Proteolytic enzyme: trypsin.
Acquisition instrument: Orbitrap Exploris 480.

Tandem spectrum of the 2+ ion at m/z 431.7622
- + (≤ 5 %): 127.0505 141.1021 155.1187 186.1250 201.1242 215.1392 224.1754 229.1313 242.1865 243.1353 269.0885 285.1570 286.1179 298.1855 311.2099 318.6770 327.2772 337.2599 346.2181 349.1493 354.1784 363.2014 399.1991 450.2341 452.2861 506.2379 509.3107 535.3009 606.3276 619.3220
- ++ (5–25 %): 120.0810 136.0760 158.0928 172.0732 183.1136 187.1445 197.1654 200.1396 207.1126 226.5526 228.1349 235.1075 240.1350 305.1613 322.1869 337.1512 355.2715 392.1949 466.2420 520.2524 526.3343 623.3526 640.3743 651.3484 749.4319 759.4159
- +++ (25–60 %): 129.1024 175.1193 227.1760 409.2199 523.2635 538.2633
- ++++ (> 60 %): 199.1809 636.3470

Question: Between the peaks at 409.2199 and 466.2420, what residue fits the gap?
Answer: The residue matching the gap of 57.0221 is glycine (G), residue mass 57.0215.

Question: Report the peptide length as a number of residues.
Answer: 8 amino acid residues.

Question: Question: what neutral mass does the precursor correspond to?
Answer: 861.510 Da = 2 × (m/z − 1.00728).

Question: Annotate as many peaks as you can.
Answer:
636.35	y6+
199.18	a2+
409.22	y3+
523.26	y5+
175.12	y1+
227.18	b2+
749.43	y7+
158.09	y1-NH3+
207.11	internal-YA-CO
228.13	internal-LGG
136.08	Y immonium
235.11	internal-YA
466.24	y4+
392.19	y3-NH3+
229.13	y2-NH3+
619.32	y6-NH3+
318.68	y6++
349.15	internal-GGYA
506.24	y5-NH3+

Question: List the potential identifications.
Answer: ILLGGYAR (0.99)
Another precursor seems to contribute: KLLNGNLESFR, charge 3, m/z 430.91; its peaks: b2+ 242.19, y2+ 322.19, b3+ 355.27, b5+ 526.33, y4+ 538.26, b6+ 640.37, y5+ 651.35